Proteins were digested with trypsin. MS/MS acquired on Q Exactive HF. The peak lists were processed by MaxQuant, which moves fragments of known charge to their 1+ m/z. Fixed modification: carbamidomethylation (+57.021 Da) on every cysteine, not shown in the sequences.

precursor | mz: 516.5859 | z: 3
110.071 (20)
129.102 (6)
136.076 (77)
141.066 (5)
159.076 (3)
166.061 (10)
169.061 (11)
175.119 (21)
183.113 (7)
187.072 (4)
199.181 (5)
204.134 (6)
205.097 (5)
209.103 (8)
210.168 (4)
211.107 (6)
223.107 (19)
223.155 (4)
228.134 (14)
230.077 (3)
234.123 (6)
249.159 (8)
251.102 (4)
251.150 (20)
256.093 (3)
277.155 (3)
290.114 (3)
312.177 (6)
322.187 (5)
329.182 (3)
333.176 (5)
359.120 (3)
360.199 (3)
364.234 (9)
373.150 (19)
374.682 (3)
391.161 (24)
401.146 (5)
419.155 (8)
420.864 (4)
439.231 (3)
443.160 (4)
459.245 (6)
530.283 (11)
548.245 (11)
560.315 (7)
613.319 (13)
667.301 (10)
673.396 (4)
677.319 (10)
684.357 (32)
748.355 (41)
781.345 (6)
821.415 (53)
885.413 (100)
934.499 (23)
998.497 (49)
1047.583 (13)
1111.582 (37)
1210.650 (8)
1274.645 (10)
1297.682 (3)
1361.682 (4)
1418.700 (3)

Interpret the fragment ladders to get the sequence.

The 3+ precursor at m/z 516.5859 corresponds to a neutral mass of 1546.736 Da.

y ladder (C-terminus first), start = water + proton (19.018):
y1 175.119: +156.101 = R
y2 312.177: +137.058 = H
y3 459.245: +147.068 = F
y4 530.283: +71.038 = A
y5 677.319: +147.036 = M(+15.99)
y6 748.355: +71.036 = A
y7 885.413: +137.058 = H
y8 998.497: +113.084 = L/I
y9 1111.582: +113.085 = L/I
y10 1274.645: +163.063 = Y
y11 1361.682: +87.037 = S
y12 1418.700: +57.018 = G
The gap from the last y ion to the whole peptide (MH+) is 129.04, which corresponds to E

EGSYIIHAM(+15.99)AFHR is the matched peptide, and its calculated mass is 1546.735 Da. The ladders do not distinguish L from I.

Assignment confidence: very strong, 99%
Ions assigned: y7 885.413; immonium Y 136.076; y7-CH4SO 821.415; y8 998.497; y6 748.355; y9 1111.582; y6-CH4SO 684.357; y8-CH4SO 934.499; y1 175.119; immonium H 110.071; int(IH) 251.150; int(SY-CO) 223.107; y9-CH4SO 1047.583; y5-CH4SO 613.319; b2-H2O 169.061; y4 530.283; y5 677.319; y10 1274.645; int(IIH) 364.234; int(YI-CO) 249.159; b4-H2O 419.155; y10-CH4SO 1210.650; int(HA) 209.103; y3 459.245; y2 312.177; int(IHA) 322.187; y11 1361.682; int(IH-CO) 223.155; int(SY) 251.102; b2 187.072; b3-H2O 256.093; y12 1418.700; y11-CH4SO 1297.682; int(YI) 277.155; y6++ 374.682; int(AM(+15.99)A) 290.114; a2 159.076